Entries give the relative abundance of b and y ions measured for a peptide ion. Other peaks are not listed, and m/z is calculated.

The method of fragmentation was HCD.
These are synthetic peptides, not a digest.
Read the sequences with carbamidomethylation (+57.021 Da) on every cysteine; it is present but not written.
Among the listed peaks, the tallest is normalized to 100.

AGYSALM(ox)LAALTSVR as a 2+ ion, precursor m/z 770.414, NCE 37
-----
129.066[2] b2
175.119[42] y1
274.187[4] y2
292.129[13] b3
361.219[13] y3
379.161[15] b4
450.198[12] b5
462.267[27] y4
563.282[4] b6
575.351[28] y5
646.388[64] y6
710.318[4] b7
717.425[100] y7
830.509[99] y8
977.545[25] y9
1090.629[15] y10
1161.666[5] y11
1248.698[4] y12
-----

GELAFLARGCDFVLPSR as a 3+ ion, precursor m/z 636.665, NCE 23
-----
187.071[16] b2
236.648[1] y4(2+)
300.155[26] b3
359.204[13] y3
359.716[1] y6(2+)
371.193[15] b4
472.288[16] y4
518.261[6] b5
571.356[10] y5
595.785[2] b11(2+)
603.806[10] y10(2+)
631.345[7] b6
639.325[37] y11(2+)
669.319[5] b12(2+)
695.867[46] y12(2+)
702.382[2] b7
718.425[5] y6
718.853[3] b13(2+)
769.401[100] y13(2+)
804.919[74] y14(2+)
833.452[4] y7
858.483[2] b8
861.461[30] y15(2+)
1050.504[3] y9
1190.562[2] b11
1337.631[1] b12
-----

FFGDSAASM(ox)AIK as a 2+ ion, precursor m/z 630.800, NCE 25
-----
147.113[6] y1
260.197[2] y2
295.144[46] b2
331.234[2] y3
352.166[9] b3
467.193[12] b4
478.269[2] y4
554.225[4] b5
557.266[17] y11(2+)
565.301[11] y5
625.262[3] b6
636.339[19] y6
696.299[2] b7
707.376[14] y7
794.408[21] y8
909.435[10] y9
966.456[100] y10
1113.525[7] y11
-----

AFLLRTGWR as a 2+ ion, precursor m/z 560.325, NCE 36
-----
175.119[82] y1
219.113[100] b2
332.197[41] b3
338.188[4] y5(2+)
394.730[5] y6(2+)
418.220[18] y3
451.272[16] y7(2+)
519.267[46] y4
524.806[10] y8(2+)
601.382[17] b5
759.451[16] b7
945.531[30] b8
-----

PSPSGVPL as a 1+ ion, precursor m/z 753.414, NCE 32
-----
185.092[17] b2
229.155[38] y2
282.145[6] b3
369.177[8] b4
426.198[41] b5
525.267[100] b6
569.329[18] y6
622.320[8] b7
-----

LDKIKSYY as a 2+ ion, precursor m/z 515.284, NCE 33
-----
182.081[100] y1
229.118[21] b2
345.145[21] y2
357.213[26] b3
401.229[35] y6(2+)
424.747[7] b7(2+)
432.177[3] y3
458.742[37] y7(2+)
470.297[25] b4
560.271[46] y4
598.392[6] b5
673.356[39] y5
685.424[9] b6
801.451[36] y6
848.488[10] b7
916.477[33] y7
-----